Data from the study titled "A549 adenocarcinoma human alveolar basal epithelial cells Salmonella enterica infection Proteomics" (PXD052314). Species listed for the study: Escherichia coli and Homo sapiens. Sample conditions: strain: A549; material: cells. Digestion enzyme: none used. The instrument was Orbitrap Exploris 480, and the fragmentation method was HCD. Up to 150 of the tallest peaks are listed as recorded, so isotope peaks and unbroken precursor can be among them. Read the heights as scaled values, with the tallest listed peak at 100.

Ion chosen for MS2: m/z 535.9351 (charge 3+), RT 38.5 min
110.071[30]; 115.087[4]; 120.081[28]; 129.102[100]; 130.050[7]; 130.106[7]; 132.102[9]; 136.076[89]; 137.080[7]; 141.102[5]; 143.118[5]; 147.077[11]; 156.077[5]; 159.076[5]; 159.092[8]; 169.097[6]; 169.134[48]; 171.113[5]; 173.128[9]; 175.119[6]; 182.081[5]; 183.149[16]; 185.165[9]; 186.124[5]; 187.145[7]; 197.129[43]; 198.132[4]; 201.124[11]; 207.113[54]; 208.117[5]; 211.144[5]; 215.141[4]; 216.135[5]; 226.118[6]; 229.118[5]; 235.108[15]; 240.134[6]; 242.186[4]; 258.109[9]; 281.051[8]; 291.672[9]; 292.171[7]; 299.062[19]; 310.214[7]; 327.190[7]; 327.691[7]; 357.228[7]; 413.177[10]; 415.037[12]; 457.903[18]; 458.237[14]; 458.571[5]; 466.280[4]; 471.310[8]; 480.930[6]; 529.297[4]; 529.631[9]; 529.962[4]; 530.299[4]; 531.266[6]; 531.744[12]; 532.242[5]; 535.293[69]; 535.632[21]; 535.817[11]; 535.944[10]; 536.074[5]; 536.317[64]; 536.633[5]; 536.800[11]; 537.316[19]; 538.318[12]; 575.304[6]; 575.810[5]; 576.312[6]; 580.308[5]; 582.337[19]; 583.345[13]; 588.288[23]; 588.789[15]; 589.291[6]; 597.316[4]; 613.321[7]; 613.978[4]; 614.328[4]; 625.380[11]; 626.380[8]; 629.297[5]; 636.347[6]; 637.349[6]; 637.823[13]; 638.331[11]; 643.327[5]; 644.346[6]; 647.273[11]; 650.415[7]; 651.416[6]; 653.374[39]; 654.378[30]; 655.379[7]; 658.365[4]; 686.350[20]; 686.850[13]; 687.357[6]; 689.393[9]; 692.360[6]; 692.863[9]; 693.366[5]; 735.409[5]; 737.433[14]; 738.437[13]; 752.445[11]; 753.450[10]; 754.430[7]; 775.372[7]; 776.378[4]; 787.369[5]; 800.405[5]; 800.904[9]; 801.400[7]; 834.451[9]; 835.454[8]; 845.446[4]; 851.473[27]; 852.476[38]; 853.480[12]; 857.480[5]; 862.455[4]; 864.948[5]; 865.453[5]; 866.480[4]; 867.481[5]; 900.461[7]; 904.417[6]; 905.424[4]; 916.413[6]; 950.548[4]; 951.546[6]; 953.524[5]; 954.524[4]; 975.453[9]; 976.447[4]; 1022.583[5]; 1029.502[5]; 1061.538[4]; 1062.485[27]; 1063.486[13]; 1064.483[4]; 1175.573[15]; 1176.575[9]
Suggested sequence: YAPVISAEKAYHEQ
Probability correct: 0.99
Mods: none | Precursor error: -0.0 ppm | Bond coverage: 10 of 13 | Precursor neutral mass: 1604.783 Da | Order not shown by the fragments: Y1-A2, A10-Y11, H12-E13
Fragment annotation: 110.07 imm(H), 130.05 y1-NH3, 136.08 imm(Y), 137.08 imm(Y) 13C, 147.08 y1, 207.11 a2, 208.12 a2 13C, 235.11 b2, 258.11 y2-H2O, 310.21 PVI internal, 413.18 y3, 457.90 y12+++, 458.24 y12+++ 13C, 458.57 y12+++ 13C2, 531.74 y9++, 532.24 y9++ 13C, 588.29 y10++, 588.79 y10++ 13C, 589.29 y10++ 13C2, 597.32 b11++, 637.82 y11++, 638.33 y11++ 13C, 647.27 y5, 686.35 y12++, 686.85 y12++ 13C, 687.36 y12++ 13C2, 775.37 y6, 776.38 y6 13C, 904.42 y7, 905.42 y7 13C, 975.45 y8, 1062.49 y9, 1063.49 y9 13C, 1064.48 y9 13C2, 1175.57 y10, 1176.58 y10 13C
Likely also present: RLSPQAVNSIAKRY, charge 3, m/z 534.98; its peaks: 182.08 y1, 357.23 b3, 466.28 y3, 537.32 y4, 582.34 b5, 653.37 b6, 737.43 y6, 752.45 b7, 851.47 y7, 866.48 b8, 950.55 y8